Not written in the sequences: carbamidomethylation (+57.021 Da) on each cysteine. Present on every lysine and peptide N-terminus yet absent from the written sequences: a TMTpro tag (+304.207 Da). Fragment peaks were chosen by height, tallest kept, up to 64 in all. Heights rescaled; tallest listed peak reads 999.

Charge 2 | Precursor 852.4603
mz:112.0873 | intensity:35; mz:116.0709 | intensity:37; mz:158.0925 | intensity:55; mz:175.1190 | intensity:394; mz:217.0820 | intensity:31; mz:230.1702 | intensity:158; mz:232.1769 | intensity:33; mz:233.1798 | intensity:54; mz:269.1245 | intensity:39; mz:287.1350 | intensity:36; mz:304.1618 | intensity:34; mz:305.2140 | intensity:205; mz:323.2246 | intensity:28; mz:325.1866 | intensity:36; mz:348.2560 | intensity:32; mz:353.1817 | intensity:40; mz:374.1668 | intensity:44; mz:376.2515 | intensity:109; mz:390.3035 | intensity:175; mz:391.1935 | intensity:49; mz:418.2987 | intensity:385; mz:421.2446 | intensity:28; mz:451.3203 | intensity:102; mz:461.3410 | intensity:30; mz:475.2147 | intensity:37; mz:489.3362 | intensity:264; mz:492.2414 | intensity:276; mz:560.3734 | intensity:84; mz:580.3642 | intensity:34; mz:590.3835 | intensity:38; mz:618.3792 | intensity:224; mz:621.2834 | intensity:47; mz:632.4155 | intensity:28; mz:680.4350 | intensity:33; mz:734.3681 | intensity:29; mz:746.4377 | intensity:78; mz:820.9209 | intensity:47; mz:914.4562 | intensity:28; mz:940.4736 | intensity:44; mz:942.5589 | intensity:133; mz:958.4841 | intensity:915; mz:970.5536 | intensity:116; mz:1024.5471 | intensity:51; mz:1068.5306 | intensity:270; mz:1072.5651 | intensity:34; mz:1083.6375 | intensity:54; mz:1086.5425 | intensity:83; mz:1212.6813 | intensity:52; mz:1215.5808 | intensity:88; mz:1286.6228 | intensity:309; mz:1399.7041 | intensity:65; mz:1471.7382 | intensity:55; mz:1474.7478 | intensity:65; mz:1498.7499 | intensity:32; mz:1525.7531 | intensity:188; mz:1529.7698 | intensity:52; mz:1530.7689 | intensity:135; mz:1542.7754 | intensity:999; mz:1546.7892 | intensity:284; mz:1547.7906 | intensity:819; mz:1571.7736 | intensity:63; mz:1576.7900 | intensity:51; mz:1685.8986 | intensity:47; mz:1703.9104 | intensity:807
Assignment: LAEQE(-h2o)LIETSER - highly likely
Mods: dehydration on E5; Elemental formula: C67[13C]7H123N17[15N]2O26; Monoisotopic mass: 1702.9062 Da; Precursor neutral mass: 1702.906 Da; Order not shown by the fragments: E5-L6
Ion assignments: [(175.1190, "y1"), (304.1618, "y2"), (391.1935, "y3"), (492.2414, "y4"), (621.2834, "y5"), (734.3681, "y6"), (958.4841, "y8"), (1086.5425, "y9"), (1215.5808, "y10"), (1286.6228, "y11"), (418.2987, "b1"), (489.3362, "b2"), (618.3792, "b3"), (746.4377, "b4"), (970.5536, "b6"), (1083.6375, "b7"), (1212.6813, "b8"), (158.0925, "y1-NH3"), (287.1350, "y2-NH3"), (374.1668, "y3-NH3"), (475.2147, "y4-NH3"), (940.4736, "y8-H2O"), (1068.5306, "y9-H2O"), (390.3035, "a1"), (461.3410, "a2"), (590.3835, "a3"), (942.5589, "a6"), (1703.9104, "prec"), (217.0820, "int SE"), (353.1817, "int QE(-h2o)L"), (112.0873, "imm. R-NH3"), (305.2140, "intact tag")]

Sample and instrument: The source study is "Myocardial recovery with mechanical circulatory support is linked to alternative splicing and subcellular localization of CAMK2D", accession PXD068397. The sample under study is from Homo sapiens. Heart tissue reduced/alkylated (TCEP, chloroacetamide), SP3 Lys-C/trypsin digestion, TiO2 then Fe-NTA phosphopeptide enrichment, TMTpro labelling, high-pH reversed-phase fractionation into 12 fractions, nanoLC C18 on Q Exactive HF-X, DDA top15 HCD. Protease used: trypsin. The experiment used Q Exactive HF-X as its mass spectrometer. These are deconvoluted peaks, so an ion of higher charge, the precursor included, can appear at its 1+ m/z.